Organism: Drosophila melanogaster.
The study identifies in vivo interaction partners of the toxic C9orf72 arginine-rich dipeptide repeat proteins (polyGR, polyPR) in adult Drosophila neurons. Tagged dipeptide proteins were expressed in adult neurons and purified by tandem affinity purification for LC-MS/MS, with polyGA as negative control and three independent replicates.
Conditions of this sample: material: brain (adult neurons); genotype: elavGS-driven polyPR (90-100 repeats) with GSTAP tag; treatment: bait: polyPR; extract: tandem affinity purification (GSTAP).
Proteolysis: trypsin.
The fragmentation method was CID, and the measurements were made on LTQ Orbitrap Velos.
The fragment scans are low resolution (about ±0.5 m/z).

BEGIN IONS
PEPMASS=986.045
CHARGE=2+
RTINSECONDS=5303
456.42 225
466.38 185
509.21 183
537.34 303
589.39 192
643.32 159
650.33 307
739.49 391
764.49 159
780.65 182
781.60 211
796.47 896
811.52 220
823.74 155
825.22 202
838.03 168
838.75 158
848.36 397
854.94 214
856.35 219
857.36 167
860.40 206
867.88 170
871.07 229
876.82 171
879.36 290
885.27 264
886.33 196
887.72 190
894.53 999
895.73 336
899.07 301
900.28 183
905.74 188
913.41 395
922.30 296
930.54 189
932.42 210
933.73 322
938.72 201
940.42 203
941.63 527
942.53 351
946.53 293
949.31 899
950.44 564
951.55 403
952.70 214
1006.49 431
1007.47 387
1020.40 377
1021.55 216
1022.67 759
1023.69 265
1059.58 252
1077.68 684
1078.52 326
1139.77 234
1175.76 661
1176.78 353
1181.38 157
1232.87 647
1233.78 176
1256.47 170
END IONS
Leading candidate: (cam)-KLEEPIALAPIPYEFIA [10%] or KLE(cam)EPIALAPIPYEFIA [5%] or KLEE(cam)PIALAPIPYEFIA [5%]
These differ only in where the modification sits.
Measured neutral mass: 1970.075 Da
Assignments for the first candidate: 739.49 y6 | 949.31 y8 | 950.44 y8 isotope | 1020.40 y9 | 1021.55 y9 isotope | 1022.67 b9 | 1023.69 b9 isotope | 1232.87 b11 | 1233.78 b11 isotope